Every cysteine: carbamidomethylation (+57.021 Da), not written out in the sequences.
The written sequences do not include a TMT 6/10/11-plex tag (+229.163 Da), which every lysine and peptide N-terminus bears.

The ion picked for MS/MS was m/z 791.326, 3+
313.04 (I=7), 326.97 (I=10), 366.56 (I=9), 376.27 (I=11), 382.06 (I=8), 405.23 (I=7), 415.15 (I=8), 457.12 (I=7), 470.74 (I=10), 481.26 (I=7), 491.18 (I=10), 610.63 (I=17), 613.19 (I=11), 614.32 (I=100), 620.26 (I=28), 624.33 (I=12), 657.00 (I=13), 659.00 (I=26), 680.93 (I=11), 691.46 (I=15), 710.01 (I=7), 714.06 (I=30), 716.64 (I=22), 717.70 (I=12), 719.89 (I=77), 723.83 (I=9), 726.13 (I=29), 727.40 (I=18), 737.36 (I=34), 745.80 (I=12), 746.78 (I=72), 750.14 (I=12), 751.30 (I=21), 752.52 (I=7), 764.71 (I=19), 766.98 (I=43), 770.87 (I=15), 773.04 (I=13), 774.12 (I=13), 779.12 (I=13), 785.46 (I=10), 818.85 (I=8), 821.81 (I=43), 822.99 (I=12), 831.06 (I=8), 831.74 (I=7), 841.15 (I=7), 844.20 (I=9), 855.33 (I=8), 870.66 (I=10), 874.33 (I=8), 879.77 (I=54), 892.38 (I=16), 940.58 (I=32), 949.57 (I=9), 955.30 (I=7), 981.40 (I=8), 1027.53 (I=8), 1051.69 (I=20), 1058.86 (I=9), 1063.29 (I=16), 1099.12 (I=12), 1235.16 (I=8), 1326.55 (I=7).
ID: VDGIPNDSS[Phospho]DS[Phospho]EM[Oxidation]EDK (prob. 85%); alternatively VDGIPNDS[Phospho]SDS[Phospho]EM[Oxidation]EDK (prob. 5%)
Calculated monoisotopic mass: 2370.9581 Da
Share of listed intensity explained: 34%
Cleavages seen: 10 of 15
Source protein: 3'-5' RNA helicase YTHDC2 (YTHDC2, Q9H6S0)
Species: Homo sapiens
Fragment matches under the best match:
313.04 (I=7) unassigned, 326.97 (I=10) unassigned, 366.56 (I=9) unassigned, 376.27 (I=11) y(1), 382.06 (I=8) unassigned, 405.23 (I=7) unassigned, 415.15 (I=8) unassigned, 457.12 (I=7) unassigned, 470.74 (I=10) unassigned, 481.26 (I=7) unassigned, 491.18 (I=10) y(2), 610.63 (I=17) unassigned, 613.19 (I=11) unassigned, 614.32 (I=100) b(4), 620.26 (I=28) y(3), 624.33 (I=12) y(8)-H3PO4 2+, 657.00 (I=13) unassigned, 659.00 (I=26) unassigned, 680.93 (I=11) unassigned, 691.46 (I=15) unassigned, 710.01 (I=7) unassigned, 714.06 (I=30) unassigned, 716.64 (I=22) y(9) 2+, 717.70 (I=12) unassigned, 719.89 (I=77) unassigned, 723.83 (I=9) unassigned, 726.13 (I=29) unassigned, 727.40 (I=18) unassigned, 737.36 (I=34) unassigned, 745.80 (I=12) unassigned, 746.78 (I=72) unassigned, 750.14 (I=12) unassigned, 751.30 (I=21) unassigned, 752.52 (I=7) unassigned, 764.71 (I=19) unassigned, 766.98 (I=43) y(4), 770.87 (I=15) unassigned, 773.04 (I=13) unassigned, 774.12 (I=13) y(10) 2+, 779.12 (I=13) unassigned, 785.46 (I=10) precursor-H2O 3+, 818.85 (I=8) unassigned, 821.81 (I=43) unassigned, 822.99 (I=12) unassigned, 831.06 (I=8) unassigned, 831.74 (I=7) y(11) 2+, 841.15 (I=7) unassigned, 844.20 (I=9) unassigned, 855.33 (I=8) unassigned, 870.66 (I=10) unassigned, 874.33 (I=8) unassigned, 879.77 (I=54) y(12) 2+, 892.38 (I=16) b(14)-H3PO4 2+, 940.58 (I=32) b(7), 949.57 (I=9) unassigned, 955.30 (I=7) unassigned, 981.40 (I=8) unassigned, 1027.53 (I=8) b(8), 1051.69 (I=20) unassigned, 1058.86 (I=9) unassigned, 1063.29 (I=16) y(6), 1099.12 (I=12) unassigned, 1235.16 (I=8) unassigned, 1326.55 (I=7) unassigned.

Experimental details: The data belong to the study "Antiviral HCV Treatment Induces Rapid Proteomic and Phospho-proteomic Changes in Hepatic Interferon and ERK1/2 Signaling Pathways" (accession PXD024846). Derived from Homo sapiens. Conditions of this sample: material: liver biopsy; clinical group: chronic hepatitis C virus infection; treatment: before and after direct-acting antiviral therapy mixed in TMT plex. Instrument = Orbitrap Fusion. Fragments were measured at unit resolution, so match them within 0.5 m/z.